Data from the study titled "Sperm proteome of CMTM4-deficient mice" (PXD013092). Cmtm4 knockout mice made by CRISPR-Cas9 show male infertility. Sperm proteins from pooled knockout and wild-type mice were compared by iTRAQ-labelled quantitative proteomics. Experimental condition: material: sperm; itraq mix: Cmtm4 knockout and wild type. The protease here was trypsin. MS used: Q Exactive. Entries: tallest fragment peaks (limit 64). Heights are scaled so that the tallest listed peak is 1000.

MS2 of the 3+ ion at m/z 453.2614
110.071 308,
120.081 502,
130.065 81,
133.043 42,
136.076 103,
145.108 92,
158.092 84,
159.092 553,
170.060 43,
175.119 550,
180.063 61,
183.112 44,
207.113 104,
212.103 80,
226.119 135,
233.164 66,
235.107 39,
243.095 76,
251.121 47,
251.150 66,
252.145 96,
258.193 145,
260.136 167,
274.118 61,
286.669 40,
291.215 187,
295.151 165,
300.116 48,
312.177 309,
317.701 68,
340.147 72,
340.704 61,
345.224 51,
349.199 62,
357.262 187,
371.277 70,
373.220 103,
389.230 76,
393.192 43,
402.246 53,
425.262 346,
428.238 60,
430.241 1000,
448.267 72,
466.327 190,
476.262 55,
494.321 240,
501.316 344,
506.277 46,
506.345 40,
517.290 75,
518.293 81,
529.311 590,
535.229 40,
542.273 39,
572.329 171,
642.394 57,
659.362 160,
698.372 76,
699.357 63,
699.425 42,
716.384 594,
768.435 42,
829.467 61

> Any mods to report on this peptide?
Yes. The peptide carries the following: an iTRAQ 4-plex tag on the N-terminus.

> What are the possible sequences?
(+144.10)-DLGVLGSFIHR, confident

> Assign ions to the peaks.
  175.119 y_1
  312.177 y_2
  425.262 y_3
  572.329 y_4
  286.669 y_4++
  659.362 y_5
  716.384 y_6
  829.467 y_7
  260.136 b_1
  373.220 b_2
  430.241 b_3
  529.311 b_4
  642.394 b_5
  158.092 y_1-NH3
  295.151 y_2-NH3
  698.372 y_6-H2O
  699.357 y_6-NH3
  768.435 b_7-H2O
  345.224 a_2
  402.246 a_3
  501.316 a_4
  207.113 internal SF-CO
  235.107 internal SF
  251.150 internal IH
  110.071 imm(H)
  120.081 imm(F)
  145.108 cleaved tag